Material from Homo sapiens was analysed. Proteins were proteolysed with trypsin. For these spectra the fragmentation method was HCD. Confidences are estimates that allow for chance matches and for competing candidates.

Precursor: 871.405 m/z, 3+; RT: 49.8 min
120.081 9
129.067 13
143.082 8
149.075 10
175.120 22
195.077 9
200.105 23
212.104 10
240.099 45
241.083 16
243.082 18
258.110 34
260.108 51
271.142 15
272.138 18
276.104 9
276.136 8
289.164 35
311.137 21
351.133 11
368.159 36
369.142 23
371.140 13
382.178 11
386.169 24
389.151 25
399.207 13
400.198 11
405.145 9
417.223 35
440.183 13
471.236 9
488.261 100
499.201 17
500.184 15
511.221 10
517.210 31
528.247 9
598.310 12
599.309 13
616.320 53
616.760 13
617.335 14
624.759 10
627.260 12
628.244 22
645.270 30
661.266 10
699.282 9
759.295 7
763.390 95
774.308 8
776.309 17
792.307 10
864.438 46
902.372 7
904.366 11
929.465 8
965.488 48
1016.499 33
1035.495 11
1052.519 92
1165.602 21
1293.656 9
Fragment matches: 175.120 (y1 +R), 289.164 (y2 +N), 417.223 (y3 +Q), 488.261 (y4 +A), 616.320 (y5 +Q), 763.390 (y6 +F), 864.438 (y7 +T), 965.488 (y8 +T), 1052.519 (y9 +S), 1165.602 (y10 +L), 1293.656 (y11 +Q), 260.108 (b2 +MQ), 389.151 (b3 +E), 517.210 (b4 +Q), 645.270 (b5 +Q), 792.307 (b6 +M[Oxidation]), 272.138 (y2-NH3), 400.198 (y3-NH3), 471.236 (y4-NH3), 1035.495 (y9-NH3), 243.082 (b2-NH3), 371.140 (b3-H2O), 499.201 (b4-H2O), 500.184 (b4-NH3), 627.260 (b5-H2O), 628.244 (b5-NH3), 143.082 (int AA), 200.105 (int QA), 240.099 (int QE-H2O), 258.110 (int QE), 271.142 (int QAA), 276.104 (int QM[Oxidation]), 276.136 (int FQ), 368.159 (int QEQ-H2O), 386.169 (int QEQ), 405.145 (int M[Oxidation]QE), 120.081 (imm. F)
Suggested sequence: MQEQQM[Oxidation]QEQAAQLSTTFQAQNR
Conf.: 0.99
Modified residues: oxidation on M6 | Molecular formula: C105H170N34O40S2 | Backbone bonds with an ion: 16 of 21 | Protein match: Guanylate-binding protein 5 (GBP5, Q96PP8) | Precursor neutral mass: 2611.193 Da